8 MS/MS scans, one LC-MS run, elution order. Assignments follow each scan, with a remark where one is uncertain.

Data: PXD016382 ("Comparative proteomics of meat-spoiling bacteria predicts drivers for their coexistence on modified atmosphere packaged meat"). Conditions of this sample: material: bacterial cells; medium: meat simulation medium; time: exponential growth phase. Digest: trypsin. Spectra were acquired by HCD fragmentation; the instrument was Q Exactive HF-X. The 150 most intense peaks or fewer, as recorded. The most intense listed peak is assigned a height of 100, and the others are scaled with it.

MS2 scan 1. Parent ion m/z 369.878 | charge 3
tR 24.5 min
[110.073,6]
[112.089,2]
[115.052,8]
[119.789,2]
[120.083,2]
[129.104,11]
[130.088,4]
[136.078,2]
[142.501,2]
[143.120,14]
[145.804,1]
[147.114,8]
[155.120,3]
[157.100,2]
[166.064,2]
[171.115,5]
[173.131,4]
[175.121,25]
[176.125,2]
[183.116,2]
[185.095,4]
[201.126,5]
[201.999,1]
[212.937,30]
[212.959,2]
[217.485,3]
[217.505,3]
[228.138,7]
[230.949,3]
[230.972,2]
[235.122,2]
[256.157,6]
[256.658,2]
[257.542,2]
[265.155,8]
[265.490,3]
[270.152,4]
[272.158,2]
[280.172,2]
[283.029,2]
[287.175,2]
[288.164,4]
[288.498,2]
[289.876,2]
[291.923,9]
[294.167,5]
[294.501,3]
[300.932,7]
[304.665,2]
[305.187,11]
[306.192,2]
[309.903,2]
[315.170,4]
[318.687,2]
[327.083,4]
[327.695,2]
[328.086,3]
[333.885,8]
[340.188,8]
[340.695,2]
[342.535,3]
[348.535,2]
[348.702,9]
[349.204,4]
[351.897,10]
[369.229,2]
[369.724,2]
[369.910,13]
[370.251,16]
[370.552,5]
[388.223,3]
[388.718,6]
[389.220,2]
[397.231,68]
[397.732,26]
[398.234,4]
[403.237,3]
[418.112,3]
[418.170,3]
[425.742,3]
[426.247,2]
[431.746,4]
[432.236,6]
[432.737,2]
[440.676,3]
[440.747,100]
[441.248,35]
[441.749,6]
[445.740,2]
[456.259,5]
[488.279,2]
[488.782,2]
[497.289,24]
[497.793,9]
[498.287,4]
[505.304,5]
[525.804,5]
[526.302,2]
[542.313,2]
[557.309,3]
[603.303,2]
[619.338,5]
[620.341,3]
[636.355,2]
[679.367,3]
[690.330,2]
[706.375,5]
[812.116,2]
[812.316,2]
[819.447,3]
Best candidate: GGLSPHRIDR
Confidence: very likely
Measured neutral mass: 1106.612 Da
Explained peaks: y7++ (440.747); y6++ (397.231); y7++ isotope (441.248); y6++ isotope (397.732); y1 (175.121); y8++ (497.289); internal GL-CO (143.120); y8++ isotope (497.793); y5++ (348.702); b2 (115.052); y5-NH3++ (340.188); b3 (228.138); y6-NH3++ (388.718); y7-NH3++ (432.236); y7++ 2nd isotope (441.749); immonium H (110.073); internal PHRID (619.338); internal LS (201.126); internal GL (171.115); y9++ (525.804); y7+++ (294.167); y5++ isotope (349.204); y6++ 2nd isotope (398.234); y7-H2O++ (431.746); internal SP (185.095); b4 (315.170); internal LS-CO (173.131); y6-H2O++ (388.223); y7+++ isotope (294.501); y3 (403.237); y5-NH3 (679.367); internal PHRID isotope (620.341); a4 (287.175); y8-NH3++ (488.782); y6-NH3++ isotope (389.220); immonium R-NH3 (112.089); y9++ isotope (526.302); y4-NH3 (542.313); y8-H2O++ (488.279); y1 isotope (176.125); internal LS-H2O (183.116); y4++ (280.172); internal PH (235.122); y7-NH3++ isotope (432.737); internal SP-CO (157.100)
Another precursor seems to contribute: LREGM(ox)SIGTK, charge 3, m/z 369.87; its peaks: y1 (147.114); y3 (305.187); b4 (456.259); y5 (505.304); b5 (603.303); b6 (690.330)

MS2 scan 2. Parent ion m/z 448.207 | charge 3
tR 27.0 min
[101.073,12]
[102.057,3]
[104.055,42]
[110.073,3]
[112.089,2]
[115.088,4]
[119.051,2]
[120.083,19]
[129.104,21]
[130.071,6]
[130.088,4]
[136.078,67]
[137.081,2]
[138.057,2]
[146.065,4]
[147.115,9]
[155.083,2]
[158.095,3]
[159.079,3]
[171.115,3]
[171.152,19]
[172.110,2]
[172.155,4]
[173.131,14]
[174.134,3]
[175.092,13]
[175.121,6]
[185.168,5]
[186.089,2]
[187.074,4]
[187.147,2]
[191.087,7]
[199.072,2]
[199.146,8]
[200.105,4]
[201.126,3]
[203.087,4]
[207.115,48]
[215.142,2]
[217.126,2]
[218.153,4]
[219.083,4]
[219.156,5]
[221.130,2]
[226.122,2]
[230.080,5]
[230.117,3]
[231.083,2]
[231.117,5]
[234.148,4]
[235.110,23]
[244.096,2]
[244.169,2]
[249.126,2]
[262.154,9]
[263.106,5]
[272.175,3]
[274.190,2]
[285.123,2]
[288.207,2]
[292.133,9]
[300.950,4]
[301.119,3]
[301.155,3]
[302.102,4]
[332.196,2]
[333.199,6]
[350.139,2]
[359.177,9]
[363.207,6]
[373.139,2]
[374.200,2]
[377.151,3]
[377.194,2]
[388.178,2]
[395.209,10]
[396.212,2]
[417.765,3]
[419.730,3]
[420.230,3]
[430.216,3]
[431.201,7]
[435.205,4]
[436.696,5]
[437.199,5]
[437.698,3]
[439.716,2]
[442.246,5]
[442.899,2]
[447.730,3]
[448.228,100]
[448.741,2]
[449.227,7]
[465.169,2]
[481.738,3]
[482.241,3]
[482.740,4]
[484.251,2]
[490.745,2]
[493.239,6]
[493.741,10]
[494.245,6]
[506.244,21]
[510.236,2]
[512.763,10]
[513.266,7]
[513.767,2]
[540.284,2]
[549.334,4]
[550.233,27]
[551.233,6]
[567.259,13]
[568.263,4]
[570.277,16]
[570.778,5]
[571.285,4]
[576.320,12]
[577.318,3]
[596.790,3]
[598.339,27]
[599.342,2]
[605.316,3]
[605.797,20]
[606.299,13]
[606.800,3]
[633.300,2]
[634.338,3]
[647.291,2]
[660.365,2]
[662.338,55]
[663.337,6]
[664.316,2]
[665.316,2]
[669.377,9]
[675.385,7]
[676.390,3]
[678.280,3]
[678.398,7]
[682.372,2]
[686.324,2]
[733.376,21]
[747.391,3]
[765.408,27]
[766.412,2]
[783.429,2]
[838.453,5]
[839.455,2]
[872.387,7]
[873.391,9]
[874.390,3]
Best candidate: no peptide assigned
Measured neutral mass: 1341.599 Da

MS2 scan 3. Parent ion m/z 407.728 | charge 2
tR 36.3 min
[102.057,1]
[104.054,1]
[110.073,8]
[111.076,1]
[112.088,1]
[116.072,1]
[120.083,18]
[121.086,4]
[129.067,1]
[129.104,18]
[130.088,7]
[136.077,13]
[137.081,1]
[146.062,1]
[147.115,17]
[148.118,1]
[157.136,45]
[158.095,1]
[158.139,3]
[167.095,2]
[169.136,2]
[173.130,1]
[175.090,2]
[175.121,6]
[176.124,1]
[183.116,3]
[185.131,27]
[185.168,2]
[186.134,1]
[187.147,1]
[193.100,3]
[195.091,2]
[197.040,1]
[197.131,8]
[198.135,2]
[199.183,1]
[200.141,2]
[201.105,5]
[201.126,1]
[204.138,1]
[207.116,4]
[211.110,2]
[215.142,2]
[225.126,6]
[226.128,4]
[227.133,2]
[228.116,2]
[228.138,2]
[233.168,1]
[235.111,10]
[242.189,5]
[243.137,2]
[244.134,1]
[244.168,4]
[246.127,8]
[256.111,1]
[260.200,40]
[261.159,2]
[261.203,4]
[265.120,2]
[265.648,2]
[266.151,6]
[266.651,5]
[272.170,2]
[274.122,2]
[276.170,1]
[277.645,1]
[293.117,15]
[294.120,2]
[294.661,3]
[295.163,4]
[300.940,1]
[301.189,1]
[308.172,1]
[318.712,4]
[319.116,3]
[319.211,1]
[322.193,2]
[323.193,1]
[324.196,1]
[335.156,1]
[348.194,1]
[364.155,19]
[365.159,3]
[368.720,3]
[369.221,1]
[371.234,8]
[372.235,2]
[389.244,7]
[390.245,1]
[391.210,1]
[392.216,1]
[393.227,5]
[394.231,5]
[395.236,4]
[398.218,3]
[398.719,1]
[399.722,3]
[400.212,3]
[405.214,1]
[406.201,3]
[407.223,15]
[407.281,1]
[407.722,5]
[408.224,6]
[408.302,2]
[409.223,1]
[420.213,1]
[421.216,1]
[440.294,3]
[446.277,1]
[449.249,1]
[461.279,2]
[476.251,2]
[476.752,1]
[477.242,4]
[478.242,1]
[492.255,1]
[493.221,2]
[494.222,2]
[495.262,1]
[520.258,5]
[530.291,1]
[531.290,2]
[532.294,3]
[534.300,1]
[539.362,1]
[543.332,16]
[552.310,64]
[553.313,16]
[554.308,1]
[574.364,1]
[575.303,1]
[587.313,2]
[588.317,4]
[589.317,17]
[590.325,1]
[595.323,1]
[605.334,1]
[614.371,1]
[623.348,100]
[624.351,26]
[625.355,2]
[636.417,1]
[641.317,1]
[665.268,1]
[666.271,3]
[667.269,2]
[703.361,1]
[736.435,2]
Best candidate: unidentified
Measured neutral mass: 813.441 Da

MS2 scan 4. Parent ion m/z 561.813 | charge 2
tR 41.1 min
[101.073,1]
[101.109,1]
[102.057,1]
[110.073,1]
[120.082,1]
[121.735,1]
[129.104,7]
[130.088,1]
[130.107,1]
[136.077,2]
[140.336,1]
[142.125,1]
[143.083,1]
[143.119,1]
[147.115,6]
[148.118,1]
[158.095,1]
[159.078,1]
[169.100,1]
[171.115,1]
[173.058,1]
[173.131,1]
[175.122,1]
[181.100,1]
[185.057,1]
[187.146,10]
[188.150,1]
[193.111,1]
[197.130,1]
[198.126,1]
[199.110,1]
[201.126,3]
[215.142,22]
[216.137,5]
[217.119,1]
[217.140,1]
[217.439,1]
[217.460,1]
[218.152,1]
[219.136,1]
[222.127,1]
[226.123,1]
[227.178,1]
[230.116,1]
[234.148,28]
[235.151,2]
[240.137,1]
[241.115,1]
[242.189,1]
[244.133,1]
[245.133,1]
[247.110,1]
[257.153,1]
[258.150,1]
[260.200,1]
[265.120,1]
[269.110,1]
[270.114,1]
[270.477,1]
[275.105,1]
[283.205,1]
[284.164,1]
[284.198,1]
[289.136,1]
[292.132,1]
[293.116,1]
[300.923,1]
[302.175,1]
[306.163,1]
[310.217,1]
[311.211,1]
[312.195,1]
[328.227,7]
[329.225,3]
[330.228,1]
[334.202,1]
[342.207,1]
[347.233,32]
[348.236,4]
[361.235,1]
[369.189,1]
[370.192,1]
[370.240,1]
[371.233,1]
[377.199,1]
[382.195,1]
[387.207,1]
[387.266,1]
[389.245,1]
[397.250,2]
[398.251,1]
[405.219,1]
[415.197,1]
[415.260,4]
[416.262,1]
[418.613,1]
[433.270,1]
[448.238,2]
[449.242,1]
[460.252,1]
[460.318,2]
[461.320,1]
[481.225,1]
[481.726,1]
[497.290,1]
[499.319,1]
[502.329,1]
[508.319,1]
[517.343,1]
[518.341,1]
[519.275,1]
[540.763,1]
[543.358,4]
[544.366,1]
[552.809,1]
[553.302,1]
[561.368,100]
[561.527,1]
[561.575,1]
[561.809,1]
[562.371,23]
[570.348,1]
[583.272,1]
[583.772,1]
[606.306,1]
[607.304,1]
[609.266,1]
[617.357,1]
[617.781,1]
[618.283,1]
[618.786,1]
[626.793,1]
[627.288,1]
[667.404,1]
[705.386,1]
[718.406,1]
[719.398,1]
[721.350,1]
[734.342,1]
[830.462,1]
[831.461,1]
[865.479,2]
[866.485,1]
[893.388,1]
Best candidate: EKFTDIELK
Confidence: very likely
Measured neutral mass: 1121.611 Da
Explained peaks: y1-H2O (129.104); y1 (147.115); y7 (865.479); y1-NH3 (130.088); b2-H2O (240.137); y2 (260.200); y6 (718.406); precursor-H2O++ (552.809); y7 isotope (866.485); immonium F (120.082); precursor-NH3++ (553.302); b3 (405.219); b3-H2O (387.207); y3-H2O (371.233); y5 (617.357); immonium K (101.109); y4 (502.329); y1 isotope (148.118); a1 (102.057); y8++ (497.290); y3 (389.245); y1-H2O isotope (130.107); b2 (258.150); precursor++ (561.809); y2-H2O (242.189)
Another precursor seems to contribute: HMLVDGHGNFGSVDGDSAAAMR, charge 4, m/z 561.76; its peaks: y1 (175.122); b2 (269.110); y2 (306.163); y3 (377.199); b3 (382.195); y4 (448.238); y5 (519.275); y6 (606.306); y9 (893.388)

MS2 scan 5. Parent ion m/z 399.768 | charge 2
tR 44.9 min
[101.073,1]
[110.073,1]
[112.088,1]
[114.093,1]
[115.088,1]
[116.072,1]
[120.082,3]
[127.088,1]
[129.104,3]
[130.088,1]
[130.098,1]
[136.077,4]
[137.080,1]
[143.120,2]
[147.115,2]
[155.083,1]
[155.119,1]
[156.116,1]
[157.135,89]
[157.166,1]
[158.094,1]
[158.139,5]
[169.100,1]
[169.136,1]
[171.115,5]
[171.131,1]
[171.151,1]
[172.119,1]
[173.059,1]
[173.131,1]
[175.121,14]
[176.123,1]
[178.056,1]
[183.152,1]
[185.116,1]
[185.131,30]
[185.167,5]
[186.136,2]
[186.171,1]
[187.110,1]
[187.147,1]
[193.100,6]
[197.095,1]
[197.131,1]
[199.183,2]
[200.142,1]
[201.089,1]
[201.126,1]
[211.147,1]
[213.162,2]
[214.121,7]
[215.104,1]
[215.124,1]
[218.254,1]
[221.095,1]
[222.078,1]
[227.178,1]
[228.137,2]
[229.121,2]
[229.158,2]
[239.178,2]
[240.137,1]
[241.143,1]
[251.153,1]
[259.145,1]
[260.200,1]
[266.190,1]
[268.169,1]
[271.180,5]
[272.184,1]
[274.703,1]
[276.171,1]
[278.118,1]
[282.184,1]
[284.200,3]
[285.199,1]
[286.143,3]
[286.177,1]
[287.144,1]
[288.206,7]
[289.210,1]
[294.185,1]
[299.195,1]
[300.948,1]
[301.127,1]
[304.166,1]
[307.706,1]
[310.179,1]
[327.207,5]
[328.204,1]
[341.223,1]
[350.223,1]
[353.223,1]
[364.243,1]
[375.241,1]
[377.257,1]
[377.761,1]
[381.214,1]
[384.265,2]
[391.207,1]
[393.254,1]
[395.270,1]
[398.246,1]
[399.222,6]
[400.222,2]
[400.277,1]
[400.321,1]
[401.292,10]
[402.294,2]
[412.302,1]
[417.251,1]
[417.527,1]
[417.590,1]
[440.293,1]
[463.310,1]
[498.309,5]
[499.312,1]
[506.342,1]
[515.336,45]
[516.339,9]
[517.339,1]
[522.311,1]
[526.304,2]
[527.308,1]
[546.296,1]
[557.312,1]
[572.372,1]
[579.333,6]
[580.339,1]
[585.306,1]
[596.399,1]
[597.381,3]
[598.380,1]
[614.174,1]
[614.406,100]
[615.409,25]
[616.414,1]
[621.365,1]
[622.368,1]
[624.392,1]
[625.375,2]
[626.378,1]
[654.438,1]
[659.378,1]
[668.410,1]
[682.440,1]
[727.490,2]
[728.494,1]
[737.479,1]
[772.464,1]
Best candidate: AIVNIIR
Confidence: very likely
Measured neutral mass: 797.521 Da
Explained peaks: y5 (614.406); a2 (157.135); y4 (515.336); b2 (185.131); y5 isotope (615.409); y1 (175.121); y4 isotope (516.339); internal VN (214.121); y2 (288.206); a2 isotope (158.139); y4-NH3 (498.309); y2-NH3 (271.180); internal IVN (327.207); internal IV-CO (185.167); b3 (284.200); y5-NH3 (597.381); y6 (727.490); internal NI (228.137); b2 isotope (186.136); internal IV (213.162); y3-NH3 (384.265); internal II-CO (199.183); y1-NH3 (158.094); y5++ (307.706); internal NI-CO (200.142); y4-NH3 isotope (499.312); internal II (227.178); internal IVNI (440.293); y6 isotope (728.494); y5 2nd isotope (616.414); y5-NH3 isotope (598.380); internal NII (341.223); internal IV-CO isotope (186.171); y2 isotope (289.210); b3-H2O (266.190); y2-NH3 isotope (272.184); b4-NH3 (381.214); y5-NH3++ (299.195); immonium R-NH3 (112.088); y4 2nd isotope (517.339); y1 isotope (176.123); internal VN isotope (215.124)

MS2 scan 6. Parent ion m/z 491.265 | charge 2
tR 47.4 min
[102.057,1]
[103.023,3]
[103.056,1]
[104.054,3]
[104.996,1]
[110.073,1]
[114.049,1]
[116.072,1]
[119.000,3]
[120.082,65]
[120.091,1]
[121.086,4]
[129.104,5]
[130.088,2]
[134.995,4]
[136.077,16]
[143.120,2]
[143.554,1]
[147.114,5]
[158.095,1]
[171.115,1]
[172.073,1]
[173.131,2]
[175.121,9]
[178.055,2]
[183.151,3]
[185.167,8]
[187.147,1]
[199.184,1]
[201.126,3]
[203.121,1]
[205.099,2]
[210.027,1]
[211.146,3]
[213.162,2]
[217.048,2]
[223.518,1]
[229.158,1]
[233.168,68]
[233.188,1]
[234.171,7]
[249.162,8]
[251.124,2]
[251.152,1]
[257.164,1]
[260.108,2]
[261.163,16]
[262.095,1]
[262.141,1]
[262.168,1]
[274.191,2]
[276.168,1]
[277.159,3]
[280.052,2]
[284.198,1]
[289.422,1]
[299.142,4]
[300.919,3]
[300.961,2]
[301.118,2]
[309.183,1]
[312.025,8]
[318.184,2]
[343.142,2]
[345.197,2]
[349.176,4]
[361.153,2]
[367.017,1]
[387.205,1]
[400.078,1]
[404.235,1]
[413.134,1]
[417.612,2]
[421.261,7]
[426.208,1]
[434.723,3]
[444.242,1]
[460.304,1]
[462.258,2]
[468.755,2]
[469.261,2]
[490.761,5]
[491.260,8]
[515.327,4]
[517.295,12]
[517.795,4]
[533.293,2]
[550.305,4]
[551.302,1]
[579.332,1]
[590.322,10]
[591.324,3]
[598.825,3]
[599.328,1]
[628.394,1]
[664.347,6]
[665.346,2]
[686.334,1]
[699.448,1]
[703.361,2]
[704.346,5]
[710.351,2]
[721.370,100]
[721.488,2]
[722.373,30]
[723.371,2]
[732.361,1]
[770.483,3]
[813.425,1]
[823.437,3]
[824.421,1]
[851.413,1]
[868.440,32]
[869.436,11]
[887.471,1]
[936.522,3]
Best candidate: LFGNEFVR
Confidence: near certain
Measured neutral mass: 980.515 Da
Explained peaks: y6 (721.370); a2 (233.168); immonium F (120.082); y7 (868.440); y6 isotope (722.373); b2 (261.163); y7 isotope (869.436); y1 (175.121); y3 (421.261); a2 isotope (234.171); y5 (664.347); y6-NH3 (704.346); y4 (550.305); immonium F isotope (121.086); y7++ (434.723); y2 (274.191); internal FG (205.099); b3 (318.184); y6-H2O (703.361); y6 2nd isotope (723.371); internal GNE (301.118); y5 isotope (665.346); y2-NH3 (257.164); y7-NH3 (851.413); y7-NH3++ (426.208); internal GN (172.073); b2 isotope (262.168); immonium E (102.057); y1-NH3 (158.095); y3-NH3 (404.235)

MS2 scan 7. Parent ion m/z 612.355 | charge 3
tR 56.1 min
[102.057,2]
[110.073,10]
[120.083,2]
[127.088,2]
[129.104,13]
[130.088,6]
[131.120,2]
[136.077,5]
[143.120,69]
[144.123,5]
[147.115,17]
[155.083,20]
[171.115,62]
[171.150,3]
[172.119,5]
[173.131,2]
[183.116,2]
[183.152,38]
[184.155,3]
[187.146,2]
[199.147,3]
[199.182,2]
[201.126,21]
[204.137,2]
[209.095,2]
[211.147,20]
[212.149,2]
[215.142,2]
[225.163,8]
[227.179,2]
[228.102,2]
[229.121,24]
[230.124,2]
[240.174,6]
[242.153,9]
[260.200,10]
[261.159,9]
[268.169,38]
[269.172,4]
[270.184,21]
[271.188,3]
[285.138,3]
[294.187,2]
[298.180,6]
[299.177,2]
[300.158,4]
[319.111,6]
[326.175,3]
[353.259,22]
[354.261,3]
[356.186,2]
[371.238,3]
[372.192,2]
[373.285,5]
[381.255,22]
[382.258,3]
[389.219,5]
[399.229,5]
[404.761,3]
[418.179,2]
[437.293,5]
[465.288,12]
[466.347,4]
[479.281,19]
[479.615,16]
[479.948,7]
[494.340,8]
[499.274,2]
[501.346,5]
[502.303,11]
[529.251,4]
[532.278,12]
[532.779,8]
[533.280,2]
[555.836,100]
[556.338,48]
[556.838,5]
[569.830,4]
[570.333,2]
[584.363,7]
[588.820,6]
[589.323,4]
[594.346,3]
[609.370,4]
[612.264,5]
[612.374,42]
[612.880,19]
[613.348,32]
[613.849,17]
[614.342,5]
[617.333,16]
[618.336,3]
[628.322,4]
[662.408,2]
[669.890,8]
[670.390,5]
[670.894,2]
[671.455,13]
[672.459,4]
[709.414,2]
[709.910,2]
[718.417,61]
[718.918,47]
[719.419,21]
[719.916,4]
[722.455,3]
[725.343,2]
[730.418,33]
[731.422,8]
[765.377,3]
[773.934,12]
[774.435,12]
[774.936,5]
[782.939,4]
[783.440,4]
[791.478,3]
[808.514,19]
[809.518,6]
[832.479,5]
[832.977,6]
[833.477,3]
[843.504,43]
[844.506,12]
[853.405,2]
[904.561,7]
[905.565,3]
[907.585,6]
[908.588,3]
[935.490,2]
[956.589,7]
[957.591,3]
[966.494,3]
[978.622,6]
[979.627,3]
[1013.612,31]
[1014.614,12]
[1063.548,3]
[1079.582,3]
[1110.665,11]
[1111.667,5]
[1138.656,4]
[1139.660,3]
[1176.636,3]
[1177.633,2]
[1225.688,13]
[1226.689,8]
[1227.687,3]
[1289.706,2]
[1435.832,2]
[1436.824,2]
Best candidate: not identified
Measured neutral mass: 1834.043 Da

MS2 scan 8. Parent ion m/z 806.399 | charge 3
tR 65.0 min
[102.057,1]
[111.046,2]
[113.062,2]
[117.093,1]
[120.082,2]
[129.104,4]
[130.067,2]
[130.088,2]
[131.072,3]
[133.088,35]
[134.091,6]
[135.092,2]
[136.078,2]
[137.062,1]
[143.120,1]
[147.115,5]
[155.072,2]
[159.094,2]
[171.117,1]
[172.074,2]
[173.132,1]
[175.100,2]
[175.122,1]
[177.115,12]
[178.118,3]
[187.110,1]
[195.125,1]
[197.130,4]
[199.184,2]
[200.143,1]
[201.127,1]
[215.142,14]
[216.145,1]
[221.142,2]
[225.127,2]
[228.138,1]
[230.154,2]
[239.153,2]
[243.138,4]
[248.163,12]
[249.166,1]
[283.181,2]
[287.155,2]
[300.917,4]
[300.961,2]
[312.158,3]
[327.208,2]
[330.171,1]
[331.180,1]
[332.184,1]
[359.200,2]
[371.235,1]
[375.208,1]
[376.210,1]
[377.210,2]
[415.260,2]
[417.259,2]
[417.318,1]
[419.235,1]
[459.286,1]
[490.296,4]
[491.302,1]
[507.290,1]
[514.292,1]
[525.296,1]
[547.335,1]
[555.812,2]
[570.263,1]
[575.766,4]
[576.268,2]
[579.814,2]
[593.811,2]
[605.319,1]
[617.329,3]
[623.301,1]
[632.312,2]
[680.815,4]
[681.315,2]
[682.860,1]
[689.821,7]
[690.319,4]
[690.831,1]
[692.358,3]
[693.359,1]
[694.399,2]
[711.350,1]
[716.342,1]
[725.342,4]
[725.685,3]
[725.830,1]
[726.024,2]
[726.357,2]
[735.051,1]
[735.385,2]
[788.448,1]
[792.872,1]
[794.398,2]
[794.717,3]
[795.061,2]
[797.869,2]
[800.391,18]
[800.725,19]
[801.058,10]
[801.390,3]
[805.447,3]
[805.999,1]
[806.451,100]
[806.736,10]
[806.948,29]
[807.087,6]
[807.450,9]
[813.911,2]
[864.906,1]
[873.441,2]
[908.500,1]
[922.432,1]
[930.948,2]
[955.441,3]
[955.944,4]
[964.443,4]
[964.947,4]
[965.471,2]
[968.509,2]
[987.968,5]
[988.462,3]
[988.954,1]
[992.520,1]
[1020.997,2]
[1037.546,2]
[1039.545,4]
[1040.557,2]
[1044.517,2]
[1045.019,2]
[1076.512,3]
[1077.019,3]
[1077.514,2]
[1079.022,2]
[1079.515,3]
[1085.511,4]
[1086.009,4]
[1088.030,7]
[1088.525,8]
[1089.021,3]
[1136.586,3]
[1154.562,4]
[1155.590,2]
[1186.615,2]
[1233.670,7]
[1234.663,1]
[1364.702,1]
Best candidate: no peptide assigned
Measured neutral mass: 2416.175 Da